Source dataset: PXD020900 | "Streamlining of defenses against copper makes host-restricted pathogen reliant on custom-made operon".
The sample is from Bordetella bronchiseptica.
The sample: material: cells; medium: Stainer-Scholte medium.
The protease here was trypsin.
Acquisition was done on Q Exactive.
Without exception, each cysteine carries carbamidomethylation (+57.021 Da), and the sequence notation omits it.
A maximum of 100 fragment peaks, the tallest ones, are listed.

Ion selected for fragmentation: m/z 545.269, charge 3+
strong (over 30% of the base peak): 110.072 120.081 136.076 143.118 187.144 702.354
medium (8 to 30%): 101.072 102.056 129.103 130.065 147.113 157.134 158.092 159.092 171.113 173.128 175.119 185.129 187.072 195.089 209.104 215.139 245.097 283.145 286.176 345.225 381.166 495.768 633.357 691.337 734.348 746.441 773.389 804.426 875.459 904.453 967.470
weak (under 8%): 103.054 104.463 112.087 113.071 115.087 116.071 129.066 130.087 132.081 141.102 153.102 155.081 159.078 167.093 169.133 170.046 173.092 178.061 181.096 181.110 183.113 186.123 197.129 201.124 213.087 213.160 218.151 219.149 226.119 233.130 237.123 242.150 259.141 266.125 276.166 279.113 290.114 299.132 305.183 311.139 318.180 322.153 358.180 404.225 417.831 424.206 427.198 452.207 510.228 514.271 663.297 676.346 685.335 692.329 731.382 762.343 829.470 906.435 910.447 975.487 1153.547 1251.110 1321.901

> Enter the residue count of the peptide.
The peptide is 14 residues long.

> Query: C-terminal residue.
Arginine (R).

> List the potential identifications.
AVFYWGHAPNSQTR - 99%

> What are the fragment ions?
120.081 (imm. F), 143.118 (a2), 702.354 (y6), 136.076 (imm. Y), 110.072 (imm. H), 773.389 (y7), 175.119 (y1), 159.092 (imm. W), 171.113 (b2), 283.145 (int. FY-CO), 967.470 (y9), 209.104 (int. HA), 101.072 (imm. Q), 195.089 (int. GH), 381.166 (int. WGH), 158.092 (y1-NH3), 266.125 (int. GHA), 167.093 (int. GH-CO), 910.447 (y8), 1153.547 (y10), 181.110 (int. HA-CO), 452.207 (int. WGHA), 112.087 (imm. R-NH3), 311.139 (int. FY), 318.180 (b3), 153.102 (b2-H2O), 276.166 (y2), 259.141 (y2-NH3), 404.225 (y3)

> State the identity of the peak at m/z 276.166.
m/z 276.166: y2, the last 2 residues (TR), charge 1+.

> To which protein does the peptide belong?
Molybdopterin oxidoreductase (L490_1927, A0ABR4RCN0), residues 486 to 499.

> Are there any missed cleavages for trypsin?
None.

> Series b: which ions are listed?
b2 and b3.